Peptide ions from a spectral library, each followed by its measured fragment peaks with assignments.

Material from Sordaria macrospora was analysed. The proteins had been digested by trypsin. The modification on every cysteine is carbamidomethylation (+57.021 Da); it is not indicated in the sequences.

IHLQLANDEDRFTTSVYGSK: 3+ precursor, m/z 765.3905
166.05;34.23,
175.12;4.35,
185.16;8.99,
199.18;12.67,
202.05;12.01,
213.16;7.92,
219.08;27.88,
223.16;24.10 = a2,
227.18;5.69,
234.12;26.07,
242.15;12.27 = LQ internal,
251.15;100.00 = b2,
272.17;4.70,
276.17;9.62,
291.17;20.61 = y3,
332.16;9.73,
349.19;4.39,
364.23;32.08 = b3,
375.24;9.35,
379.21;4.97 = HLQ internal,
386.22;6.32,
454.23;23.02 = y4,
492.29;8.75 = b4,
573.30;4.68 = y10++,
579.32;9.27,
630.81;4.63 = y11++,
640.33;4.41 = y6,
651.32;10.74,
655.39;14.88,
680.37;6.82,
695.34;7.03 = y12++,
727.69;26.54 = y19+++,
733.36;4.47,
809.87;5.11 = y14++,
814.44;24.21,
827.41;10.27,
845.39;18.24 = y15++,
878.43;7.02,
901.93;22.60 = y16++,
942.44;15.98,
956.96;7.34 = y17-H2O++,
957.45;19.79 = y17-NH3++,
957.94;4.69,
965.96;30.91 = y17++,
989.48;6.03,
1006.50;16.17,
1013.50;5.22 = y18-H2O++,
1022.50;94.82 = y18++,
1026.57;12.78,
1053.46;4.19,
1070.49;32.64,
1075.52;4.28,
1134.56;8.78,
1145.60;7.86 = y10,
1155.61;13.39,
1180.53;5.72,
1198.56;15.53,
1247.64;11.43,
1252.69;16.76,
1253.69;50.73,
1311.64;14.33,
1590.78;8.89,
1689.76;4.94 = y15,
1753.86;6.49
Estimated confidence: probable, 90%

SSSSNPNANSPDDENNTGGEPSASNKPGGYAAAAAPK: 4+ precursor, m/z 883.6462
244.09;3.38 = b3-H2O,
244.17;15.06 = y2,
283.14;1.93 = PNA internal,
289.11;1.86 = SSN internal,
315.20;3.19 = y3,
331.12;2.34 = b4-H2O,
397.18;3.38 = NPNA internal,
410.13;2.02,
427.16;2.66,
428.14;2.29,
445.17;5.31 = b5-H2O,
463.18;5.32 = b5,
484.22;3.20 = PNANS internal,
585.30;5.62 = PSASNK internal,
657.25;1.98 = b7-NH3,
685.24;2.11 = PDDENN internal,
728.29;2.80 = b8-NH3,
730.35;3.29,
745.31;5.38 = b8,
811.33;2.73,
825.30;2.28,
842.33;2.61 = b9-NH3,
859.35;3.78 = b9,
862.74;2.40,
863.07;5.42,
863.39;1.97,
929.36;3.70 = b10-NH3,
946.39;4.80 = b10,
952.49;1.82,
973.51;42.31 = y11,
1012.42;2.39,
1018.13;2.86,
1024.13;3.95,
1029.37;1.95,
1054.40;2.31,
1101.61;5.03 = y12,
1168.45;2.78,
1215.65;2.23 = y13,
1243.61;2.79,
1302.69;6.56 = y14,
1314.65;7.65,
1373.73;5.36 = y15,
1460.75;7.67 = y16,
1495.55;2.67,
1512.59;2.41,
1540.78;4.03 = y17-NH3,
1557.77;6.51,
1557.80;100.00 = y17,
1668.83;2.01 = y18-H2O,
1686.85;3.74 = y18,
1743.87;11.04 = y19,
1800.89;47.12 = y20,
1883.92;2.17 = y21-H2O,
1901.94;17.09 = y21,
1998.94;3.12 = y22-NH3,
2015.98;7.12 = y22,
2130.02;6.85 = y23,
2259.07;2.28 = y24,
2551.13;2.30,
2568.15;6.06 = y27-H2O,
2568.17;3.79,
2586.17;5.82 = y27,
2655.19;3.50 = y28-H2O,
2673.27;5.62
Estimated confidence: confident, 99%

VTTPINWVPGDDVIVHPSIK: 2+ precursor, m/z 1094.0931
183.11;1.54 = b2-H2O,
183.15;2.73 = PI-CO internal,
211.14;1.83 = PI internal,
240.13;1.23,
284.16;1.84 = b3-H2O,
294.18;1.45 = TPI-H2O internal,
301.13;2.95 = NW internal,
312.19;1.41 = TPI internal,
325.19;9.52 = PIN internal,
347.23;1.29 = y3,
355.20;1.30,
400.20;5.19 = NWV internal,
426.23;1.55 = TPIN internal,
444.28;11.71 = y4,
483.27;3.37,
484.20;1.24 = PGDDV internal,
511.27;9.26 = PINW internal,
563.33;4.21 = y5-H2O,
581.34;13.71 = y5,
593.31;4.35,
597.29;1.67 = PGDDVI internal,
609.32;3.54 = b6-NH3,
610.34;7.98 = PINWV internal,
612.31;1.69,
626.35;1.22 = b6,
638.85;1.32 = y12++,
678.34;1.52,
680.41;4.61 = y6,
693.38;2.48,
694.37;1.38,
695.35;2.00,
696.36;3.70,
709.40;2.42,
711.39;1.68,
767.41;1.20,
776.41;3.49,
777.40;3.02,
793.49;2.15 = y7,
794.42;3.52 = b7-H2O,
795.41;3.09 = b7-NH3,
805.42;2.78,
812.43;3.44 = b7,
833.42;17.24,
875.48;2.23,
876.47;2.33,
892.56;2.56 = y8,
893.49;3.71 = b8-H2O,
894.47;3.34 = b8-NH3,
911.50;2.36 = b8,
932.49;2.43,
1007.59;3.81 = y9,
1130.60;3.06,
1148.60;1.27,
1179.64;3.75 = y11,
1258.68;3.22 = y12-H2O,
1276.69;100.00 = y12,
1303.72;2.26,
1333.64;1.47,
1357.74;1.43 = y13-H2O,
1375.75;17.77 = y13,
1561.83;8.61 = y14,
1675.89;7.14 = y15,
1743.91;1.44 = b16,
1885.00;2.28
Estimated confidence: confident, 99%

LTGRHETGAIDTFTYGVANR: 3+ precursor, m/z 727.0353
169.13;2.03,
175.12;7.09 = y1,
187.14;4.42 = a2,
215.14;2.04 = b2,
217.08;2.92 = DT internal,
221.13;7.37 = TF-CO internal,
229.12;2.31 = ID internal,
237.12;4.62,
249.12;4.19 = TF internal,
272.13;3.12 = y2-NH3,
289.16;3.17 = y2,
301.84;2.87,
360.20;15.45 = y3,
427.22;3.09,
428.26;3.61 = b4,
453.23;4.07 = b9-H2O++,
459.27;8.25 = y4,
505.28;3.38,
516.29;74.71 = y5,
565.32;5.75 = b5,
576.80;3.53,
579.27;6.87,
618.32;7.85,
627.32;4.58,
662.33;1.87 = y6-NH3,
677.34;1.73 = b6-NH3,
679.35;61.28 = y6,
694.37;8.94 = b6,
709.33;2.52,
716.33;4.68,
741.87;2.59 = b14-H2O++,
742.37;9.81 = b14-NH3++,
751.37;2.69,
762.38;1.76 = y7-H2O,
780.40;92.33 = y7,
795.41;3.35 = b7,
810.39;4.33,
852.43;22.01 = b8,
863.40;6.80,
895.48;18.98 = a9,
923.47;100.00 = b9,
927.47;46.14 = y8,
937.45;3.51 = b18-NH3++,
983.47;4.69,
1008.55;8.35,
1010.51;2.45 = y9-H2O,
1011.50;4.08 = y9-NH3,
1028.52;35.06 = y9,
1034.00;2.36,
1036.56;29.59 = b10,
1109.52;2.12,
1125.53;13.67 = y10-H2O,
1133.57;4.98 = b11-H2O,
1143.54;47.00 = y10,
1145.53;1.79,
1151.57;63.62 = b11,
1208.62;5.91,
1234.61;31.84 = b12-H2O,
1252.62;17.00 = b12,
1256.61;7.90,
1381.68;4.81 = b13-H2O,
1399.70;3.23 = b13,
1400.69;2.13,
1483.74;1.74
Estimated confidence: confident, 99%